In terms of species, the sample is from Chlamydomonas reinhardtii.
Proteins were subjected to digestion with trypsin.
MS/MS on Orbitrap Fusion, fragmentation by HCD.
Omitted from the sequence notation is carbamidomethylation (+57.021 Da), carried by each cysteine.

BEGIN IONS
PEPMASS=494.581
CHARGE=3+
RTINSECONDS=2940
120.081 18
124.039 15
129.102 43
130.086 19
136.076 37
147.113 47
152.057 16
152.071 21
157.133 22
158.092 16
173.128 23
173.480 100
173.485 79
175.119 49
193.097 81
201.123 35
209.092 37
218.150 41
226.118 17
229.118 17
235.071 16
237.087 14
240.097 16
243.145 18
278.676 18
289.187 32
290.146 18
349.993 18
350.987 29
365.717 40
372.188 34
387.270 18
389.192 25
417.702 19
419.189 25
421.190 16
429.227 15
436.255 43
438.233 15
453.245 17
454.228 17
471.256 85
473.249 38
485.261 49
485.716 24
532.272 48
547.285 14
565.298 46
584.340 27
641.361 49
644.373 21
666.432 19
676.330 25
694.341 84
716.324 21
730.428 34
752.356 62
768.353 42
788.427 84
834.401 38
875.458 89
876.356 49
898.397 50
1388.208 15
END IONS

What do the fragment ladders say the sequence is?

From precursor m/z 494.581 and charge 3+, the neutral mass comes to 1480.721 Da.

The y-ion series, read from the C-terminus, with a start of 19.018 (water plus a proton):
y1 147.113: +128.095 = K
y2 218.150: +71.037 = A
y3 289.187: +71.037 = A
y4 436.255: +147.068 = F
y5 565.298: +129.043 = E
y6 694.341: +129.043 = E
y8 898.397: +204.056 = a gap, perhaps G + M(+15.99)
Gap between the last y ion and the whole peptide (MH+): 583.33 = a stretch that the mass alone does not identify

With a proton (1.007) as the starting point, the b ladder from the N-terminus reads:
b2 243.145: +242.138 = a gap, perhaps E + L/I, or K + N
b3 372.188: +129.043 = E
b4 471.256: +99.068 = V
b5 584.340: +113.084 = L/I
b6 641.361: +57.021 = G

Joining the ladders at b 641.361 and y 694.341: 147.03 = M(+15.99)

Together the steps give (242.138 Da)EVLGM[Oxidation]EEFAAK, with each open stretch written as its mass. L = Leu or Ile.

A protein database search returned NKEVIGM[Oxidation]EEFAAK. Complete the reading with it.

NK weighs 242.138, for the gap of 242.138.
Whole peptide: calculated 1480.723 Da, measured 1480.721.

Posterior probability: 99%
Assignments:
imm F: 120.08
y1-H2O: 129.10
y1-NH3: 130.09
y1: 147.11
y2-NH3: 201.12
y2: 218.15
b2-NH3: 226.12
b2: 243.15
y3: 289.19
b3: 372.19
y7-CH4SO++: 389.19
int(EFAA): 419.19
y7++: 421.19
y4: 436.26
b4-H2O: 453.25
b4-NH3: 454.23
b4: 471.26
prec-CH4SO+++: 473.25
y5-H2O: 547.29
y5: 565.30
b5: 584.34
b6: 641.36
y6-H2O: 676.33
y6: 694.34
y8-CH4SO: 834.40
y8: 898.40